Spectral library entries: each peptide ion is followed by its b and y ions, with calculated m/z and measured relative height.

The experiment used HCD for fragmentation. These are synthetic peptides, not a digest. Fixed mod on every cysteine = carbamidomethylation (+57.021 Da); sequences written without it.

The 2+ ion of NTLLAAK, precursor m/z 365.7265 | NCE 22
147.113 299 y1
216.098 402 b2
218.150 216 y2
289.187 381 y3
308.705 62 y6^2
329.182 62 b3
402.271 762 y4
442.266 10 b4
515.355 999 y5
616.403 227 y6

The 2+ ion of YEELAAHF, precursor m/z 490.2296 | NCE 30
166.086 340 y1
223.113 20 y4^2
279.655 30 y5^2
293.113 899 b2
303.145 949 y2
374.182 350 y3
422.156 210 b3
445.219 470 y4
535.240 40 b4
558.303 390 y5
687.346 999 y6
816.389 500 y7

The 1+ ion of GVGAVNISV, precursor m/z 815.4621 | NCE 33
157.097 70 b2
205.118 90 y2
214.119 689 b3
285.156 999 b4
318.202 40 y3
384.224 220 b5
432.245 40 y4
498.267 110 b6
611.351 190 b7
698.383 30 b8

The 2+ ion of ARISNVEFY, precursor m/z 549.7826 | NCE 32
182.081 330 y1
228.146 20 b2
321.190 10 b6^2
329.150 250 y2
428.262 20 b4
542.305 190 b5
641.373 260 b6
770.416 999 b7
917.484 160 b8

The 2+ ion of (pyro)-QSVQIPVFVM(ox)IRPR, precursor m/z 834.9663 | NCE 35
175.119 70 y1
272.172 180 y2
298.140 320 b3
426.198 999 b4
428.273 40 y3
467.768 20 y7^2
539.282 230 b5
541.357 50 y4
565.829 270 y9^2
622.371 40 y10^2
636.335 10 b6
686.400 20 y11^2
688.392 20 y5
735.404 20 b7
787.461 30 y6
934.529 40 y7
1033.598 20 y8
1130.650 320 y9
1243.734 10 y10
1397.761 10 b12

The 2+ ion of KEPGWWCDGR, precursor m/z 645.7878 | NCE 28
175.119 90 y1
232.140 210 y2
258.145 100 b2
347.167 20 y3
412.219 20 b4
440.182 30 y6^2
507.198 80 y4
517.219 999 y8^2
581.740 30 y9^2
598.298 20 b5
693.277 180 y5
879.357 50 y6
936.378 110 y7
1033.431 709 y8
1059.435 50 b8
1162.474 60 y9

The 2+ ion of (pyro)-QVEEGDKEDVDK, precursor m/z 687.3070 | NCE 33
147.113 779 y1
211.108 410 b2
262.140 999 y2
340.150 410 b3
361.208 539 y3
367.190 60 y6^2
424.703 30 y7^2
453.214 310 y8^2
469.193 70 b4
476.235 310 y4
517.735 340 y9^2
526.214 20 b5
582.257 300 y10^2
605.278 260 y5
631.791 50 y11^2
641.241 40 b6
733.373 390 y6
848.400 160 y7
898.379 170 b8
905.421 719 y8
1013.406 619 b9
1034.464 250 y9
1112.474 100 b10
1163.506 90 y10
1227.501 320 b11

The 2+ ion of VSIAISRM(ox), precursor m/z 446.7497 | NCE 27
166.053 90 y1
187.108 200 b2
261.639 20 y4^2
300.192 60 b3
322.154 40 y2
353.699 90 y6^2
371.229 80 b4
409.186 260 y3
522.270 539 y4
593.308 999 y5
706.392 490 y6
727.446 30 b7
793.424 380 y7

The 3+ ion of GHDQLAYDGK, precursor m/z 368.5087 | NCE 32
147.113 190 y1
195.088 500 b2
204.134 999 y2
219.590 10 b4^2
241.616 20 y4^2
276.132 20 b5^2
310.115 400 b3
319.161 529 y3
438.173 699 b4
482.225 450 y4
551.257 200 b5
553.262 290 y5
622.294 110 b6

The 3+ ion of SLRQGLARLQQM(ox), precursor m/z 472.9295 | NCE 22
166.053 350 y1
201.123 20 b2
294.112 90 y2
328.198 60 b6^2
357.224 20 b3
363.716 30 b7^2
441.767 130 b8^2
498.309 150 b9^2
542.305 40 b5
562.338 889 b10^2
608.833 40 y10^2
626.368 999 b11^2
655.389 40 b6
691.356 20 y5
762.393 50 y6

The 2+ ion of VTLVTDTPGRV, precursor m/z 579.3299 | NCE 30
201.123 220 b2
314.207 220 b3
373.196 20 y7^2
413.276 80 b4
422.730 20 y8^2
428.262 170 y4
479.272 20 y9^2
514.324 20 b5
520.790 20 b10^2
529.309 290 y5
529.796 10 y10^2
644.336 240 y6
745.384 999 y7
827.451 10 b8
844.452 569 y8
957.536 240 y9
1058.584 40 y10

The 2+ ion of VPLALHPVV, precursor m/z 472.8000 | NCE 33
118.086 40 y1
197.128 629 b2
217.155 80 y2
310.213 30 b3
314.207 619 y3
316.200 20 b6^2
364.726 460 b7^2
381.250 50 b4
414.261 40 b8^2
423.266 999 y8^2
451.266 200 y4
494.334 50 b5
564.350 70 y5
631.393 260 b6
635.388 569 y6
728.445 80 b7
748.472 599 y7
845.524 280 y8

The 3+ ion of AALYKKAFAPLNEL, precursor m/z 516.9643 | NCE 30
132.102 999 y1
143.081 390 b2
256.166 689 b3
261.145 90 y2
375.187 20 y3
419.229 120 b4
447.266 30 b8^2
482.784 410 b9^2
531.311 320 b10^2
565.832 60 y10^2
585.324 30 y5
587.853 360 b11^2
644.874 579 b12^2
675.419 40 b6
709.396 569 b13^2
746.456 50 b7
893.524 90 b8
964.561 280 b9
1174.698 40 b11

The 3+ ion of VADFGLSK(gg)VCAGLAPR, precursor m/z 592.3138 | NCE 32
171.113 350 b2
175.119 60 y1
272.172 310 y2
286.140 360 b3
343.209 310 y3
372.695 60 y7^2
422.229 20 y8^2
433.208 70 b4
456.293 130 y4
490.230 40 b5
513.314 629 y5
543.298 120 y9^2
584.352 529 y6
586.814 220 y10^2
603.314 60 b6
643.356 60 y11^2
660.324 40 b12^2
671.867 120 y12^2
690.346 20 b7
744.382 999 y7
745.401 390 y13^2
802.914 80 y14^2
838.433 90 y15^2
843.451 589 y8
932.484 70 b8
1031.552 30 b9
1085.588 130 y9
1172.620 250 y10
1342.726 20 y12